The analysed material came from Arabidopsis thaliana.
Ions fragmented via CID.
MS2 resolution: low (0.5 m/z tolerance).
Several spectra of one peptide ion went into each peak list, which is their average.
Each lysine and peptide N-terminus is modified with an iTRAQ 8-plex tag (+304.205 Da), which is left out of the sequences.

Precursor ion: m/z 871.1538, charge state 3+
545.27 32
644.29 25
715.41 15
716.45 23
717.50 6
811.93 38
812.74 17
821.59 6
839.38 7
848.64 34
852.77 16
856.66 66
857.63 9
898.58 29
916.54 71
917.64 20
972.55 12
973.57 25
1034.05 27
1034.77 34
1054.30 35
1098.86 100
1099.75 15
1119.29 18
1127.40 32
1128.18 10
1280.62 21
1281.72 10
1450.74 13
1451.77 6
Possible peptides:
- AVGLASIGPGVGQGTAAGQAVEGIAR (0.90)
PTMs: only the fixed ones
Chemical formula: C105[13C]7H191N34[15N]O36
Bond coverage: 9 of 25
Protein match: ATP synthase subunit c, chloroplastic (atpH, P56760)
Protein positions: 16-41
Fragment ions:
545.27 32 y5
644.29 25 y6
715.41 15 y7
716.45 23 b5
717.50 6 b5 13C
811.93 38 b16-H2O²⁺
812.74 17 none
821.59 6 none
839.38 7 y19-H2O²⁺
848.64 34 y19²⁺
852.77 16 none
856.66 66 b17²⁺
857.63 9 none
898.58 29 b7-H2O
916.54 71 b7
917.64 20 b7 13C
972.55 12 none
973.57 25 b8
1034.05 27 b21²⁺
1034.77 34 none
1054.30 35 none
1098.86 100 b22²⁺
1099.75 15 none
1119.29 18 none
1127.40 32 b23²⁺
1128.18 10 none
1280.62 21 none
1281.72 10 none
1450.74 13 b14-H2O
1451.77 6 none